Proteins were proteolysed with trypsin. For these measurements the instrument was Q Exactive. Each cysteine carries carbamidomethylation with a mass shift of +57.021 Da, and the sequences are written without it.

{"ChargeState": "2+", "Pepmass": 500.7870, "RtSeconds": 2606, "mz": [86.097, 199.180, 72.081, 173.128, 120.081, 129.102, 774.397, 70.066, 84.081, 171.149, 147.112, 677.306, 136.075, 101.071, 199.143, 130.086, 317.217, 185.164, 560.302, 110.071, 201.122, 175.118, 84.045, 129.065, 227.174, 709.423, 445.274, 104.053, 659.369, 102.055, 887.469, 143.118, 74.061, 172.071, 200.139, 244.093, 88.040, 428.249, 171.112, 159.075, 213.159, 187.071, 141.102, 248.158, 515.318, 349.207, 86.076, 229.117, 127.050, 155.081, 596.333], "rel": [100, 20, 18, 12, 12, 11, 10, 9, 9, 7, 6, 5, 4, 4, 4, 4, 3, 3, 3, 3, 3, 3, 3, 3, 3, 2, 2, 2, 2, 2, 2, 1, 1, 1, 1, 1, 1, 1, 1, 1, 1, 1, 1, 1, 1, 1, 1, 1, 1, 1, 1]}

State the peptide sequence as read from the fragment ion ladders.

From precursor m/z 500.7870 and charge 2+, the neutral mass comes to 999.559 Da.

y series, read from the C-terminus, beginning at water plus a proton (19.018):
y1 147.112: +128.094 = K
y3 317.217: +170.105 = possibly A + V, or G + L/I
y4 445.274: +128.057 = Q
y5 560.302: +115.028 = D
y6 659.369: +99.067 = V
y7 774.397: +115.028 = D
Subtracting the last y ion from MH+: 226.17 = perhaps L/I + L/I

Putting the steps together: (226.17 Da)DVDQ(170.105 Da)K. This is not a full sequence.

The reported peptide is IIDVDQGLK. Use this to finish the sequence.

- II: calculated 226.168, observed 226.17
- GL: calculated 170.106, observed 170.105
Calculated mass 999.560 Da; observed 999.559 Da.

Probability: 99%
Marked peaks: y1 147.112, y3 317.217, y4 445.274, y5 560.302, y6 659.369, y7 774.397, b2 227.174, y1-H2O 129.102, y1-NH3 130.086, y4-NH3 428.249, a2 199.180, internal GL-CO 143.118, internal GL 171.112, internal ID-CO 201.122, internal ID 229.117, internal DQ 244.093, V immonium 72.081, Q-NH3 immonium 84.045, K-NH3 immonium 84.081, L/I immonium 86.097, D immonium 88.040, Q immonium 101.071